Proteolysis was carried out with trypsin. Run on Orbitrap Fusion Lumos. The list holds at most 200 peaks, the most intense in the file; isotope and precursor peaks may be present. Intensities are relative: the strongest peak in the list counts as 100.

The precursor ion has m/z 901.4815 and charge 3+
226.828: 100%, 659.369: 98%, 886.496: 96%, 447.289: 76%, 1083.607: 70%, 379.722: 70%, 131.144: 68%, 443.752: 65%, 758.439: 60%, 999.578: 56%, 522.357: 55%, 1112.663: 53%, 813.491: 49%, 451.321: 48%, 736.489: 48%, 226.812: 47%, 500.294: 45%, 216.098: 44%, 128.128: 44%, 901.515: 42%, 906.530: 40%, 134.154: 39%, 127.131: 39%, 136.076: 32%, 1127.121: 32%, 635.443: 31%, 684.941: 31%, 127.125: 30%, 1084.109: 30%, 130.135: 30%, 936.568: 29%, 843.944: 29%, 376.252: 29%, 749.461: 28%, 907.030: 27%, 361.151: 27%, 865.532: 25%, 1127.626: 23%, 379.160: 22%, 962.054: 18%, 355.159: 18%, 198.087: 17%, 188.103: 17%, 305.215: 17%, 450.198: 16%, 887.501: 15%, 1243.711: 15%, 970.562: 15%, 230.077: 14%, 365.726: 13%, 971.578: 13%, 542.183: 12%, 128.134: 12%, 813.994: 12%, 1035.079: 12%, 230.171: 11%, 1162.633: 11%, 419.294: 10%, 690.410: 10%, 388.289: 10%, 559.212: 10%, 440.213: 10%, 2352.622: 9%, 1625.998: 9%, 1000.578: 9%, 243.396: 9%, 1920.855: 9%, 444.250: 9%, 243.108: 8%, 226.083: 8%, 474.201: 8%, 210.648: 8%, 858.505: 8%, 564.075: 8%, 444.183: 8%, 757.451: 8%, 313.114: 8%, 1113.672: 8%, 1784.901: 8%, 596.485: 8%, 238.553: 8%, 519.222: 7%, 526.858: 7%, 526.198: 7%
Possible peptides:
1. NTYASPEQWQEK[+304.2071]AETLAK[+304.2071] (confidence 99%)
Modifications: a TMTpro tag on K12 and a TMTpro tag on K18 | Calculated monoisotopic mass: 2701.4208 Da | Bond coverage: 16 of 17 | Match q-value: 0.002 | Measured neutral mass: 2701.423 Da | Residues the ladder does not order: N1-T2
Peak identities: 1083.61 -> y13++, 131.14 -> reporter ion, 522.36 -> y2, 813.49 -> y9++, 451.32 -> y1, 736.49 -> y4, 216.10 -> b2, 128.13 -> reporter ion, 906.53 -> y10++, 134.15 -> reporter ion, 127.13 -> reporter ion, 136.08 -> Y immonium, 1127.12 -> y14++, 635.44 -> y3, 684.94 -> y7++, 127.13 -> reporter ion, 1084.11 -> y13++ 13C, 130.14 -> reporter ion, 936.57 -> y6, 749.46 -> y8++, 907.03 -> y10++ 13C, 361.15 -> b3-H2O, 865.53 -> y5, 1127.63 -> y14++ 13C, 379.16 -> b3, 962.05 -> y11-NH3++, 355.16 -> internal PEQ, 198.09 -> b2-H2O, 188.10 -> a2, 305.22 -> cleaved tag, 450.20 -> b4, 970.56 -> y11++, 128.13 -> reporter ion, 813.99 -> y9++ 13C, 1035.08 -> y12++, 1162.63 -> y15++, 690.41 -> internal QEK[+304.2071], 519.22 -> b5-H2O